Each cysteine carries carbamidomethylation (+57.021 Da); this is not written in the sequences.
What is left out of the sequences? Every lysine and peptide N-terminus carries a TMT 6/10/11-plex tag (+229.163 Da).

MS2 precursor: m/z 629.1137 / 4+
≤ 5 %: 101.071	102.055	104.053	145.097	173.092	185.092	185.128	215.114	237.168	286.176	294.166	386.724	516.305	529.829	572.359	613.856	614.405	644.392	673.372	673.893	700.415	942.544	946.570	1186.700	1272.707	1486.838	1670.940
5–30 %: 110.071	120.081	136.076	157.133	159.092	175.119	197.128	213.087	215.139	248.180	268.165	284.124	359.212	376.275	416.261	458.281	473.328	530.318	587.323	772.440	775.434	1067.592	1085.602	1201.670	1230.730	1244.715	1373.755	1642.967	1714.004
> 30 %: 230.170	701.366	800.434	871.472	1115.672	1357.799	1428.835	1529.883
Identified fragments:
102.06: imm E
145.10: internal TA-CO
157.13: internal AI-CO
173.09: internal TA
175.12: y(1)
185.13: internal AI
197.13: internal IT-H2O
215.11: y(2)-NH3
215.14: internal IT
230.17: whole tag
268.17: internal AIT-H2O
286.18: internal AIT
359.21: b(1)
416.26: y(4)
458.28: b(2)
529.83: y(8)++
587.32: b(3)
613.86: y(10)-H2O++
673.37: a(4)
701.37: b(4)
772.44: a(5)
800.43: b(5)
871.47: b(6)
1067.59: b(8)-H2O
1085.60: b(8)
1115.67: y(9)
1244.72: y(10)
1357.80: y(11)
1428.84: y(12)
1529.88: y(13)
1642.97: y(14)
1714.00: y(15)
Proposed sequence: EVENVAITALEGLKGDLAGR
Assignment confidence: confident, 99%
Alternatives: n/a
Calculated mass: 2512.4266 Da; Error: -0.4 ppm; Matched intensity: 76%; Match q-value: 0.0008; Precursor neutral mass: 2512.426 Da; Order not shown by the fragments: L13-D16, L17-G19

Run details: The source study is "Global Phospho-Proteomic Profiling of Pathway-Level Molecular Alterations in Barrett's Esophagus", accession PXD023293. Taxon: Homo sapiens. Sample conditions: material: esophageal biopsy; multiplexed: Barrett's esophagus, paired adjacent normal and non-Barrett's control biopsies. The digestion used trypsin. The peptides were measured on Q Exactive HF-X. Fragment m/z values are singly charged equivalents where a charge could be assigned, and as recorded otherwise.